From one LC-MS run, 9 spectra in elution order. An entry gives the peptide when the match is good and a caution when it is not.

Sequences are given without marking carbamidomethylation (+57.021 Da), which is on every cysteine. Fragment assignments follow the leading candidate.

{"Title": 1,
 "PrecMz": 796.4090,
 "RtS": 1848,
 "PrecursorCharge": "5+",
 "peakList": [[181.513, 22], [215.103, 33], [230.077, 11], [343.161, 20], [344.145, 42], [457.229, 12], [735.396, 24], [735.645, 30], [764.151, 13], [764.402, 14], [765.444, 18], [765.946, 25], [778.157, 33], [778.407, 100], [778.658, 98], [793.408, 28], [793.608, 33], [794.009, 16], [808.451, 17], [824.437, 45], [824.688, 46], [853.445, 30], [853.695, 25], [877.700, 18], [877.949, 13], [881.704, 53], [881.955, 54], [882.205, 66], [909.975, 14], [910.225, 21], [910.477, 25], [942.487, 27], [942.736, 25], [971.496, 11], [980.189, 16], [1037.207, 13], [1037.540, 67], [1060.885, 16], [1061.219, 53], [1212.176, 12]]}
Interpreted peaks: 765.44 (y13++); 215.10 (b2); 344.15 (b3); 457.23 (b4); 765.95 (y13++ isotope)
Best candidate: VDELNDLAGDGCGQIVKDGAGQHVLATRDPVNLVIYR (60%)

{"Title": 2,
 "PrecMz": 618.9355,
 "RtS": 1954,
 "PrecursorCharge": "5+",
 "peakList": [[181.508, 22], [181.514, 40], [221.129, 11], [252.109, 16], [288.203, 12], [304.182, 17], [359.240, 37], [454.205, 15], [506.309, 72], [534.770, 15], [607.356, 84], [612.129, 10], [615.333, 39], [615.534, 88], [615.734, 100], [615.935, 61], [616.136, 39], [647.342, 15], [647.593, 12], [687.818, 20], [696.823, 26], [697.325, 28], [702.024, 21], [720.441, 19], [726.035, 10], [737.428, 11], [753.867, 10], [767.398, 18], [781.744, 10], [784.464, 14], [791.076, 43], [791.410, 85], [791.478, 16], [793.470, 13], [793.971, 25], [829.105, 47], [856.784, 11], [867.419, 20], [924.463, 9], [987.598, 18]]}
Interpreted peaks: 288.20 (y2); 359.24 (y3); 506.31 (y4); 607.36 (y5); 304.18 (y5++); 720.44 (y6); 791.48 (y7); 987.60 (y9); 793.47 (y14++); 252.11 (b2); 454.21 (b4); 696.82 (b12++); 867.42 (b15++); 702.02 (b18+++); 767.40 (b20+++); 791.08 (b21+++); 784.46 (y14-H2O++); 687.82 (b12-H2O++); 615.33 (parent-H2O^5); 615.53 (parent-NH3^5); 615.73 (parent-NH3^5 isotope); 615.94 (parent-NH3^5 2nd isotope); 616.14 (parent-NH3^5 3rd isotope); 697.33 (b12++ isotope); 791.41 (b21+++ isotope); 793.97 (y14++ isotope)
Best candidate: HNTTPEKPEEQTIIDLKEPVALTFALR (90%)

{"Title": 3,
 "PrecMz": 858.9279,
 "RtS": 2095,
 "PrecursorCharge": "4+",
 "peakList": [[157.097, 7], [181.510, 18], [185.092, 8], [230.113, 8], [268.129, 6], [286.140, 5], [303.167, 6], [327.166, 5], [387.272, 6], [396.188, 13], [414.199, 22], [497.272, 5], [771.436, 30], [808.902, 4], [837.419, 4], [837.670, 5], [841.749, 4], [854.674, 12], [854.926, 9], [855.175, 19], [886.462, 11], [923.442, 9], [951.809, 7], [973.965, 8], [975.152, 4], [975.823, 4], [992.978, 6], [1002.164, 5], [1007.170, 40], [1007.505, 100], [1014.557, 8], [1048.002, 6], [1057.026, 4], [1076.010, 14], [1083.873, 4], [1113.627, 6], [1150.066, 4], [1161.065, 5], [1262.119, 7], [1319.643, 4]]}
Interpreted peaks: 387.27 (y3); 771.44 (y7); 886.46 (y8); 1014.56 (y9); 1113.63 (y10); 1262.12 (y21++); 841.75 (y21+++); 1007.17 (y26+++); 185.09 (b2); 286.14 (b3); 414.20 (b4); 1048.00 (y18-NH3++); 268.13 (b3-H2O); 396.19 (b4-H2O); 157.10 (a2); 854.67 (parent-NH3++++); 230.11 (internal TQ); 327.17 (internal PTQ); 497.27 (internal PATLN); 854.93 (parent-NH3++++ isotope); 855.18 (parent-NH3++++ 2nd isotope); 1007.51 (y26+++ isotope)
Best candidate: SPTQPATLNPQWKDDVACFYVKDPATDVLR (90%)

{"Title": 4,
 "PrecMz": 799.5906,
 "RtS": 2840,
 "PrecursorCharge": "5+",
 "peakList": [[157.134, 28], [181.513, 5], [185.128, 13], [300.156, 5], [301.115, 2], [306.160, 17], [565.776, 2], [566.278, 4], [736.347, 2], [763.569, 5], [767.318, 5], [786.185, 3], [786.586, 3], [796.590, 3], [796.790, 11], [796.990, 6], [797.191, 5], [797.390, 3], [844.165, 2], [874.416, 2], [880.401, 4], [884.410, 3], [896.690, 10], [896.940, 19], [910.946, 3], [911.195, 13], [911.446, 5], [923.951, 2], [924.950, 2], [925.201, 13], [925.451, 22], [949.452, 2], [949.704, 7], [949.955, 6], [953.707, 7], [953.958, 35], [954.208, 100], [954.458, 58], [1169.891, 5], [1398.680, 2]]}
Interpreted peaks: 306.16 (y2); 767.32 (y6); 880.40 (y7); 565.78 (y9++); 185.13 (b2); 300.16 (b3); 157.13 (a2)
Best candidate: ALDGGPNSLTLHQAYIFLTSEHSAPQDLHLSMQDMR (60%)

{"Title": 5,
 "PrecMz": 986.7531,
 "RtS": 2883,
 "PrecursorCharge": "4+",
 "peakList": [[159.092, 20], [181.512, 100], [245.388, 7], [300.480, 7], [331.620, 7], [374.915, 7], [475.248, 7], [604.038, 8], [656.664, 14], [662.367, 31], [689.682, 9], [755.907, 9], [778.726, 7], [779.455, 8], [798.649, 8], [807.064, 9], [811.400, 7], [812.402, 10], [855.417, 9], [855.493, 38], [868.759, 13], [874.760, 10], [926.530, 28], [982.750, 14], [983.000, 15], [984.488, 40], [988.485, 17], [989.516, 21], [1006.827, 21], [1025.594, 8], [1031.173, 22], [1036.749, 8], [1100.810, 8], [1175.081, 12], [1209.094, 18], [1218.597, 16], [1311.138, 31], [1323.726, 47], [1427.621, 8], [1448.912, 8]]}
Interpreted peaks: 475.25 (y5); 855.49 (y9); 926.53 (y10); 1025.59 (y11); 1323.73 (y14); 662.37 (y14++); 984.49 (b19++); 656.66 (b19+++); 812.40 (b23+++); 1311.14 (b24++); 1006.83 (b28+++); 1209.09 (b23-H2O++); 159.09 (Imm-W)
Best candidate: TRGEYEAGHIAGAVHASFLPPWSWPSNVAPVLAGGVDK (60%)

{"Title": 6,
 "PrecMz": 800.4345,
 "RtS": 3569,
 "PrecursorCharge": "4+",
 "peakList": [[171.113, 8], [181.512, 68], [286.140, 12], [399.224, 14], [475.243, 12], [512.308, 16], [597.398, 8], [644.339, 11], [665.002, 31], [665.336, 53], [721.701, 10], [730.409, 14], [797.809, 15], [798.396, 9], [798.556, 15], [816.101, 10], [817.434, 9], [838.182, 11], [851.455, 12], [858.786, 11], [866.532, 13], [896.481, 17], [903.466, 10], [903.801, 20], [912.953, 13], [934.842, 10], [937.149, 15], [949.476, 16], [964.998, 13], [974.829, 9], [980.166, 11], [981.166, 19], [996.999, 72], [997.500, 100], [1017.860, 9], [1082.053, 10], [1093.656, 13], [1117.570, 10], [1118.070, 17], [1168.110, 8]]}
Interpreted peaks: 912.95 (y16++); 997.00 (y18++); 665.00 (y18+++); 1082.05 (y20++); 721.70 (y20+++); 1117.57 (y21++); 816.10 (y23+++); 858.79 (y24+++); 896.48 (y25+++); 171.11 (b2); 286.14 (b3); 399.22 (b4); 512.31 (b5); 866.53 (b8); 1093.66 (b11); 965.00 (y18-CH4SO++); 665.34 (y18+++ isotope); 997.50 (y18++ isotope); 1118.07 (y21++ isotope)
Best candidate: LGDLLLQLVAGLPADADVRPHM[+15.9949]AAISEQLR (90%)

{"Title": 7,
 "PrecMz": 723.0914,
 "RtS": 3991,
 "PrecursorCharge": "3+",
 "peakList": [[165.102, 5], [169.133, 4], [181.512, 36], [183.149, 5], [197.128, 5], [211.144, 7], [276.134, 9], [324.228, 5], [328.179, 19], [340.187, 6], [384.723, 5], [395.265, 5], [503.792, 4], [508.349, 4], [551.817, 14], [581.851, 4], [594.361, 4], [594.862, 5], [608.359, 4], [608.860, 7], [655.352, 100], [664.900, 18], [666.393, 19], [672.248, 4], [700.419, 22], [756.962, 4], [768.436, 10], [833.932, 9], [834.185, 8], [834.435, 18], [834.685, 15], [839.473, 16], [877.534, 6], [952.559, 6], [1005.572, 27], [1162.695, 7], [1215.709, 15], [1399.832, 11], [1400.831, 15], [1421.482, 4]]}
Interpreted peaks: 655.35 (y6); 328.18 (y6++); 768.44 (y7); 384.72 (y7++); 839.47 (y8); 952.56 (y9); 1162.70 (y11); 581.85 (y11++); 666.39 (b6); 1005.57 (b9); 551.82 (b10++); 1215.71 (b11); 608.36 (b11++); 664.90 (b12++); 1399.83 (b13); 700.42 (b13++); 756.96 (b14++); 183.15 (internal PL-CO); 211.14 (internal PL); 324.23 (internal PLL); 340.19 (internal PLE); 395.27 (internal PLLA); 508.35 (internal PLLAL); 1400.83 (b13 isotope)
Best candidate: [-17.0265]-QRLALTPLEPLLALPGPTQR (90%)

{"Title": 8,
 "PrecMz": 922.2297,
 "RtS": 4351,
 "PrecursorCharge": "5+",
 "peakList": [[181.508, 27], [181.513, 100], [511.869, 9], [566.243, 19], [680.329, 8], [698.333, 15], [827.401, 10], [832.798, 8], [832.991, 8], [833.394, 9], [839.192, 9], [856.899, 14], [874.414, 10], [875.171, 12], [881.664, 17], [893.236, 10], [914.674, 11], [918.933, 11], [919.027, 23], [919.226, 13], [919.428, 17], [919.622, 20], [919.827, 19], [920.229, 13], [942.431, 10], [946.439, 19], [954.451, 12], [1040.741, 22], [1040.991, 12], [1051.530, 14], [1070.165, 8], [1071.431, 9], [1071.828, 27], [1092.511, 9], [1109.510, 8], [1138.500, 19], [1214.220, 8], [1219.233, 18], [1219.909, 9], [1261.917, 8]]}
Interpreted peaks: 566.24 (y5); 954.45 (y8); 698.33 (y12++)
Best candidate: WFDPNHSDQMVQEFREEVMTLADLRHPNVMQFLGACMK (60%)

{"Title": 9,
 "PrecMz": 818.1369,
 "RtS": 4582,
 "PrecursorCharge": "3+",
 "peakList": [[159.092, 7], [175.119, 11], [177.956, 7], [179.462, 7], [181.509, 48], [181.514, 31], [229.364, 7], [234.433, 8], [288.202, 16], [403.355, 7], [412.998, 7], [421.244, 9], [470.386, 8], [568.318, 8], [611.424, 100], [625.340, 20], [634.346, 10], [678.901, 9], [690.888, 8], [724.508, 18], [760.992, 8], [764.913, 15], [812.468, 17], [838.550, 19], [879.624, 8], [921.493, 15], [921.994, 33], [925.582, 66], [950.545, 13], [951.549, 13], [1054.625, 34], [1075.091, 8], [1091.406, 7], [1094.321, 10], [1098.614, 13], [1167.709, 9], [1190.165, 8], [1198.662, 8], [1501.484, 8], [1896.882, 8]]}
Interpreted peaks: 175.12 (y1); 288.20 (y2); 611.42 (y5); 724.51 (y6); 838.55 (y7); 925.58 (y8); 1054.63 (y9); 1167.71 (y10); 950.55 (b9); 1198.66 (b11); 921.49 (b17++); 634.35 (b12-H2O++); 690.89 (b13-H2O++); 812.47 (parent-NH3+++); 951.55 (b9 isotope)
Best candidate: VFSLHPGVIFTSLESNLPLLLR (90%)

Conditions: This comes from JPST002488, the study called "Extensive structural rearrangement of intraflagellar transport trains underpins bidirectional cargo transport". Organism of origin: Chlamydomonas reinhardtii. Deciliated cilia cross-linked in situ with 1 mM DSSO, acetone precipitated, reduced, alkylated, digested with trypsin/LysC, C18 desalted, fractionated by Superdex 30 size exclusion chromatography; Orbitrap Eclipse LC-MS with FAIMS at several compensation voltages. Experimental condition: strain: CC-4422 (dhc1b-3, mt+); genotype: dhc1b-3 temperature-sensitive dynein-2 heavy chain mutant; material: cilia; treatment: 34 °C for 10 hours, in situ DSSO cross-linking; medium: Tris-acetate-phosphate (TAP); extract: DSSO cross-linked peptides, size exclusion chromatography fraction; fraction: SEC A4. Protease for the digest: trypsin. Analysis was carried out on Orbitrap Eclipse.